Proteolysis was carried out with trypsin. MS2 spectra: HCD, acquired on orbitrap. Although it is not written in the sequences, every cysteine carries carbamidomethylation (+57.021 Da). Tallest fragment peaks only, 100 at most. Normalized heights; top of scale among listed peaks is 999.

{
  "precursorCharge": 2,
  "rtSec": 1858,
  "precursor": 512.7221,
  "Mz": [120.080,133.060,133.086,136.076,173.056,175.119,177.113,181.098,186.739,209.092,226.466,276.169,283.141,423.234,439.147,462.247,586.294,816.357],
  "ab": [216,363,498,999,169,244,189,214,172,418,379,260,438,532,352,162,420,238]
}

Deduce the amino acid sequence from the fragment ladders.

The precursor sits at m/z 512.7221 with charge 2+, so the neutral mass is 1023.430 Da.

The y-ion series, read from the C-terminus, with a start of 19.018 (water plus a proton):
y1 175.119: +156.101 = R
y2 276.169: +101.050 = T
y3 423.234: +147.065 = F
y4 586.294: +163.060 = Y
y6 816.357: +230.063 = a gap consistent with D + D
Difference between MH+ and the last y ion: 208.08 = perhaps A + H (order unknown)

b series (read from the N-terminus; start 1.007, a proton):
b2 209.092: +208.085 = perhaps A + H (order unknown)
b4 439.147: +230.055 = a gap consistent with D + D

Sequence with mass gaps: [208.085][230.055]YFTR.

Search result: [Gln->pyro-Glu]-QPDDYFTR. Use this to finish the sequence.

The gap of 208.085 is [Gln->pyro-Glu]-QP, calculated 208.085.
The gap of 230.055 is DD, calculated 230.054.
The peptide's calculated mass is 1023.430 Da.

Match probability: 0.99
Peaks accounted for: 136.076 (immonium Y), 423.234 (y(3)), 586.294 (y(4)), 209.092 (b(2)), 439.147 (b(4)), 276.169 (y(2)), 175.119 (y(1)), 816.357 (y(6)), 120.080 (immonium F), 181.098 (a(2))